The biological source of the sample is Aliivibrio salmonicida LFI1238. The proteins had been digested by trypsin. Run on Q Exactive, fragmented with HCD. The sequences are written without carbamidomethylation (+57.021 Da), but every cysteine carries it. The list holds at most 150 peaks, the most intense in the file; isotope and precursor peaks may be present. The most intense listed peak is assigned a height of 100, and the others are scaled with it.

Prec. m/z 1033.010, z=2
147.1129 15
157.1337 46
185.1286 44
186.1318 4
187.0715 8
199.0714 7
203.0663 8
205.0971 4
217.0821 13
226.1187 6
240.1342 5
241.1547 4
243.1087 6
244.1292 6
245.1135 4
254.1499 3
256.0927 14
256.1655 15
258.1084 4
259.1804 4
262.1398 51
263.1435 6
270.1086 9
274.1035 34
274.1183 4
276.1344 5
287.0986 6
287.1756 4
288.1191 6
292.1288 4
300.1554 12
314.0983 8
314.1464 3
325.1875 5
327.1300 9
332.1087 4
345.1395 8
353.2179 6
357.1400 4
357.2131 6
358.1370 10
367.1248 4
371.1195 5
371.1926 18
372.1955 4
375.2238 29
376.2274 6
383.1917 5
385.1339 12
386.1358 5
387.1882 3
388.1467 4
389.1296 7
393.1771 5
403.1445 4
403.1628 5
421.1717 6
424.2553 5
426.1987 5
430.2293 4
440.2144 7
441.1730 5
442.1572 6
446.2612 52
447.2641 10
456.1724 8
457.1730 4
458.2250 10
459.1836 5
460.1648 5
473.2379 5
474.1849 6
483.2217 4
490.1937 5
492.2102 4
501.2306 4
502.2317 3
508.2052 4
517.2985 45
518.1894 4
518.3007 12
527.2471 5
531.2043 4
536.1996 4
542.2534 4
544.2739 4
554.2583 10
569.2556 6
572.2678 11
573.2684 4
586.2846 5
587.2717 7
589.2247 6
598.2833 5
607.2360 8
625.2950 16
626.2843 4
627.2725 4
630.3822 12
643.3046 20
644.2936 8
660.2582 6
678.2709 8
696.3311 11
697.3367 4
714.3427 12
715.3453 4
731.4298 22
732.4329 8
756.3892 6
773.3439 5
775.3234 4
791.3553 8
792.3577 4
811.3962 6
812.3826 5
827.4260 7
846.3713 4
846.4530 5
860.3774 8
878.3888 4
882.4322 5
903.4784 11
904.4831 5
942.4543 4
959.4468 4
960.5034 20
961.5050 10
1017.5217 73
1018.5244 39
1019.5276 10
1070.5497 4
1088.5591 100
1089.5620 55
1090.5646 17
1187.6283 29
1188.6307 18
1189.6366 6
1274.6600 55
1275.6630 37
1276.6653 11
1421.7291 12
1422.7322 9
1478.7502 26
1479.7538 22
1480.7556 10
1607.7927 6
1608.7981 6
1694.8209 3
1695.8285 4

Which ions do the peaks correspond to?
147.1129 y_1
157.1337 a_2
185.1286 b_2
186.1318 b_2 iso1
187.0715 int(AD)
199.0714 int(SE-18)
203.0663 int(DS)
205.0971 int(GF)
217.0821 int(SE)
243.1087 int(AGGG)
244.1292 y_2-18
245.1135 y_2-17
256.0927 int(ADS-18)
256.1655 b_3
262.1398 y_2
263.1435 y_2 iso1
274.1035 int(ADS)
274.1183 int(GFS-18)
287.0986 int(GGGD)
292.1288 int(GFS)
300.1554 int(IAD)
314.0983 int(DSE-18)
332.1087 int(DSE)
357.2131 y_3-18
371.1926 b_4
372.1955 b_4 iso1
375.2238 y_3
376.2274 y_3 iso1
387.1882 int(IADS)
389.1296 int(DSEG)
403.1445 int(ADSE)
421.1717 int(SEGF)
430.2293 a_5
440.2144 b_5-18
446.2612 y_4
447.2641 y_4 iso1
458.2250 b_5
517.2985 y_5
518.3007 y_5 iso1
569.2556 b_6-18
587.2717 b_6
626.2843 b_7-18
630.3822 y_6
644.2936 b_7
731.4298 y_7
732.4329 y_7 iso1
773.3439 b_8-18
791.3553 b_8
792.3577 b_8 iso1
846.4530 y_8
860.3774 b_9-18
878.3888 b_9
903.4784 y_9
904.4831 y_9 iso1
959.4468 b_10-18
960.5034 y_10
961.5050 y_10 iso1
1017.5217 y_11
1018.5244 y_11 iso1
1019.5276 y_11 iso2
1070.5497 y_12-18
1088.5591 y_12
1089.5620 y_12 iso1
1090.5646 y_12 iso2
1187.6283 y_13
1188.6307 y_13 iso1
1189.6366 y_13 iso2
1274.6600 y_14
1275.6630 y_14 iso1
1276.6653 y_14 iso2
1421.7291 y_15
1422.7322 y_15 iso1
1478.7502 y_16
1479.7538 y_16 iso1
1480.7556 y_16 iso2
1607.7927 y_17
1608.7981 y_17 iso1
1694.8209 y_18
1695.8285 y_18 iso1

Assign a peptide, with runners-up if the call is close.
AIADSEGFSVAGGGDTLAAIDK
ID confidence: 0.99